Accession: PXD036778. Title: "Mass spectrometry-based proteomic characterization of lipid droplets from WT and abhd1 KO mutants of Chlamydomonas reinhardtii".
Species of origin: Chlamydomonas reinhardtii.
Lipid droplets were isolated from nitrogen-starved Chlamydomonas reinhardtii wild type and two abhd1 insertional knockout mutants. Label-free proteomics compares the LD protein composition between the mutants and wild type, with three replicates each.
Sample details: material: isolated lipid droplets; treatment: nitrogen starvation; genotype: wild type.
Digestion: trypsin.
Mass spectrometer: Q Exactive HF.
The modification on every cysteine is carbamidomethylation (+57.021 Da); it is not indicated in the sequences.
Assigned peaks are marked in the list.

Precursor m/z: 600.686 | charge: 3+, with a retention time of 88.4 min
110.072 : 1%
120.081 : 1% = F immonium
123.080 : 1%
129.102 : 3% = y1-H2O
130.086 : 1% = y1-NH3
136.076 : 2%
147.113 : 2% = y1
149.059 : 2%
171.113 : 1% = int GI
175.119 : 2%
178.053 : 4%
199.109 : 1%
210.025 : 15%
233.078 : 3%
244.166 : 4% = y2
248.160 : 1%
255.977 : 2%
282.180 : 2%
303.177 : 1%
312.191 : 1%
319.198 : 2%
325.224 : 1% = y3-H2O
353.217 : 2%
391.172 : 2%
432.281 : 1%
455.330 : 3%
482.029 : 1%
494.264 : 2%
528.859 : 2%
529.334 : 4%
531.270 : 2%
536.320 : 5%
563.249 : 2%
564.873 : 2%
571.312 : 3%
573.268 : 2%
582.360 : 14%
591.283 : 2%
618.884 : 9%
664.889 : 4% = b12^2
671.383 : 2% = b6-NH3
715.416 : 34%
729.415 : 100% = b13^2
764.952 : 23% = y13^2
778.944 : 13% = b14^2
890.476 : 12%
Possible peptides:
  TGIRFLLSNRVAEVPK (probable, 90%)
Modifications: none; Elemental formula: C81H138N24O22; Share of listed intensity explained: 52%; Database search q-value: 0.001; From protein: Uncharacterized protein (CHLRE_09g398700v5, A0A2K3DCZ6); Position in protein: 42-57; Protein's organism: Chlamydomonas reinhardtii; Neutral mass: 1799.036 Da; Order not fixed by the main ion series: T1-I3, R4-A12